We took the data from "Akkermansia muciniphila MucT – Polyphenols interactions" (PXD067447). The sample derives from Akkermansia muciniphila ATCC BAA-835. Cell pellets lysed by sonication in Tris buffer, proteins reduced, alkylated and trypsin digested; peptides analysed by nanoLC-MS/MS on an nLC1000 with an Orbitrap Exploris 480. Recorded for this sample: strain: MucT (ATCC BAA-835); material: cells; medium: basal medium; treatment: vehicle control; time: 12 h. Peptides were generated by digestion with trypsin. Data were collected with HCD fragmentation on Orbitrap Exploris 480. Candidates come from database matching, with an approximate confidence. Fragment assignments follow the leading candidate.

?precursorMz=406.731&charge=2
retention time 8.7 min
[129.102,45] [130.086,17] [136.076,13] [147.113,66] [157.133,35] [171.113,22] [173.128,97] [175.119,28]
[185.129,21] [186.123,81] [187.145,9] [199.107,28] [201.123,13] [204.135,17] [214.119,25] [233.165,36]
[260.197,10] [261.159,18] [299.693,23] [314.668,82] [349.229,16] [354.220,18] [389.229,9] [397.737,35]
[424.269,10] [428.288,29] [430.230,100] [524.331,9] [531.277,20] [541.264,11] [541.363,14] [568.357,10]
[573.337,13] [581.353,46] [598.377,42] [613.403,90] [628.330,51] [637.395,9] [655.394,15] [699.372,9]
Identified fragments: y1 147.113, y2 204.135, y4 430.230, y5 531.277, y6 628.330, y6 2+ 314.668, y7 699.372, b2 185.129, y1-H2O 129.102, y1-NH3 130.086, y2-H2O 186.123, a2 157.133
Hits:
1) LAPTPEGK: confident, 99%
PTMs: none | Elemental formula: C36H61N9O12 | Protein: Metal dependent phosphohydrolase (Amuc_0937, B2UQN4) | Taxon: Akkermansia muciniphila | Observed mass: 811.447 Da | Residues the ladder does not order: P5-E6